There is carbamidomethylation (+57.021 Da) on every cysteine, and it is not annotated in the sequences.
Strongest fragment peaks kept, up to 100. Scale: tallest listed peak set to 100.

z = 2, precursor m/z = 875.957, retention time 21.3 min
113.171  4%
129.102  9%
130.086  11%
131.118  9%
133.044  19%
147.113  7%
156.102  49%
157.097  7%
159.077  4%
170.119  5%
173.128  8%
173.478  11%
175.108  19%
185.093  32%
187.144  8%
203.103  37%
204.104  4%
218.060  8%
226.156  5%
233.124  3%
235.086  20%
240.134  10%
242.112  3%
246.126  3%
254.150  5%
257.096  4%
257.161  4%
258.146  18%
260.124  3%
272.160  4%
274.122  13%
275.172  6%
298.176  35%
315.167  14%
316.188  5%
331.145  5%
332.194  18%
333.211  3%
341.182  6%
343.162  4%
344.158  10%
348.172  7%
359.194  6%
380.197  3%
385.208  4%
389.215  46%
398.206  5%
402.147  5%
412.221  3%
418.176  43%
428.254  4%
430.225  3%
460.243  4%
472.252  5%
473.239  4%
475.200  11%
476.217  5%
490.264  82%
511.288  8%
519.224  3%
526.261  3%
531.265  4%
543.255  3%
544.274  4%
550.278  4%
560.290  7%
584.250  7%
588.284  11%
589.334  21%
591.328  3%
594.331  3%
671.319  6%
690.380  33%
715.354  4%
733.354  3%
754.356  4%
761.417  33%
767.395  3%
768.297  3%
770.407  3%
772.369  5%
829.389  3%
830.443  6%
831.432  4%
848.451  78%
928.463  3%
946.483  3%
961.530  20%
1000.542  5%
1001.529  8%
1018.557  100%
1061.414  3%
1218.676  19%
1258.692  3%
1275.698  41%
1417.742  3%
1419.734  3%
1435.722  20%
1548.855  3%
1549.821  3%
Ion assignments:
* 147.113 = y1 +K
* 275.172 = y2 +Q
* 332.194 = y3 +G
* 389.215 = y4 +G
* 490.264 = y5 +T
* 589.334 = y6 +V
* 690.380 = y7 +T
* 761.417 = y8 +A
* 848.451 = y9 +S
* 961.530 = y10 +L
* 1018.557 = y11 +G
* 1218.676 = y12 +K[Lactyl]
* 1275.698 = y13 +G
* 1435.722 = y14 +C
* 203.103 = b2 +TT
* 316.188 = b3 +I
* 476.217 = b4 +C
* 733.354 = b6 +GK[Lactyl]
* 531.265 = b10^2
* 1419.734 = b14
* 129.102 = y1-H2O
* 130.086 = y1-NH3
* 257.161 = y2-H2O
* 258.146 = y2-NH3
* 315.167 = y3-NH3
* 472.252 = y5-H2O
* 473.239 = y5-NH3
* 830.443 = y9-H2O
* 831.432 = y9-NH3
* 1000.542 = y11-H2O
* 1001.529 = y11-NH3
* 185.093 = b2-H2O
* 298.176 = b3-H2O
* 715.354 = b6-H2O
* 772.369 = b7-H2O
* 175.108 = a2
* 159.077 = int. SA
* 218.060 = int. CG
* 242.112 = int. SAT-H2O
* 246.126 = int. IC-CO
* 254.150 = int. LSA-H2O
* 260.124 = int. SAT
* 272.160 = int. LSA
* 274.122 = int. IC
* 331.145 = int. ICG
* 344.158 = int. TGGQ
* 359.194 = int. SATV
* 418.176 = int. CGK[Lactyl]
* 428.254 = int. GK[Lactyl]GL
* 475.200 = int. CGK[Lactyl]G
* 133.044 = immonium C(cam)
Best hit: TTICGK[Lactyl]GLSATVTGGQK [0.90]
Elemental formula: C72H127N21O27S
Monoisotopic mass: 1749.8931 Da
Share of listed intensity explained: 76%
Source protein: Myelin proteolipid protein (Plp1, P60202)
Position in protein: 106-122
Taxon: Mus musculus
Neutral mass: 1749.899 Da
Residues whose order the peaks leave open: none

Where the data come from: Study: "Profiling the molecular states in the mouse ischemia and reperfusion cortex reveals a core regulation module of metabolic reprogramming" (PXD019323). Sample from Mus musculus. Protein digestion was performed with trypsin. Run on Q Exactive Plus, fragmented with HCD.